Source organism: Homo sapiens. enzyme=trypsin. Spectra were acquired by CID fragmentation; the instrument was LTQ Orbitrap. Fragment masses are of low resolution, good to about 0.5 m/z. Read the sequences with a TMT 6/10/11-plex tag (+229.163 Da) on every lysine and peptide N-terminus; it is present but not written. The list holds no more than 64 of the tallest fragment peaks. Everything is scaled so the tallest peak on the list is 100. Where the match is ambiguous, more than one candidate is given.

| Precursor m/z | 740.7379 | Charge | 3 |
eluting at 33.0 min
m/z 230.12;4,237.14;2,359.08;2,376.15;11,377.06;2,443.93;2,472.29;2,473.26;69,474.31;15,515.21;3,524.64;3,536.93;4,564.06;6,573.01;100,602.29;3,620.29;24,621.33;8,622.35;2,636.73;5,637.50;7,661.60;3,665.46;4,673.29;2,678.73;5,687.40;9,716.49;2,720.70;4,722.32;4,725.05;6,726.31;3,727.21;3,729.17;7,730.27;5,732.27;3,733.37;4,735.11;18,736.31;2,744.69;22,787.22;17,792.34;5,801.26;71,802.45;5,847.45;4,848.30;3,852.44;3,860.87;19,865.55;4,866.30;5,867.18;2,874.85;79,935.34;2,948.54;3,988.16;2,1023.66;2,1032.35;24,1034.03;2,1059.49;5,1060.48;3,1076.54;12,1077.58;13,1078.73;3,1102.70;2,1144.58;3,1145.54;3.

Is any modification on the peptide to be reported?
No, there is none to report.

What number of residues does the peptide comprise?
15 amino acid residues.

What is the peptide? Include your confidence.
EREQLGSDQTNLFPK (near certain)

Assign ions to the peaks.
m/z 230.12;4 [?],237.14;2 [?],359.08;2 [?],376.15;11 [y1],377.06;2 [y1 M+1],443.93;2 [?],472.29;2 [?],473.26;69 [y2],474.31;15 [y2 M+1],515.21;3 [?],524.64;3 [?],536.93;4 [?],564.06;6 [?],573.01;100 [b8++],602.29;3 [y3-H2O],620.29;24 [y3],621.33;8 [y3 M+1],622.35;2 [?],636.73;5 [b9++],637.50;7 [?],661.60;3 [?],665.46;4 [?],673.29;2 [?],678.73;5 [?],687.40;9 [b10++],716.49;2 [?],720.70;4 [?],722.32;4 [?],725.05;6 [y11++],726.31;3 [?],727.21;3 [?],729.17;7 [?],730.27;5 [?],732.27;3 [?],733.37;4 [y4],735.11;18 [?],736.31;2 [?],744.69;22 [b11++],787.22;17 [?],792.34;5 [?],801.26;71 [b12++],802.45;5 [?],847.45;4 [y5],848.30;3 [y5 M+1],852.44;3 [?],860.87;19 [?],865.55;4 [?],866.30;5 [?],867.18;2 [?],874.85;79 [b13++],935.34;2 [?],948.54;3 [y6],988.16;2 [?],1023.66;2 [?],1032.35;24 [?],1034.03;2 [?],1059.49;5 [?],1060.48;3 [?],1076.54;12 [y7],1077.58;13 [?],1078.73;3 [?],1102.70;2 [?],1144.58;3 [b8],1145.54;3 [?].

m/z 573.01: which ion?
That peak, m/z 573.01, is b8++: the first 8 residues (EREQLGSD), charge 2+.

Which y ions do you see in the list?
y1, y2, y3, y4, y5, y6, y7 and y11.

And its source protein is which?
Late secretory pathway protein AVL9 homolog (AVL9, Q8NBF6), residues 346 to 360.

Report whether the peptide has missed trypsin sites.
missed=1; after R2.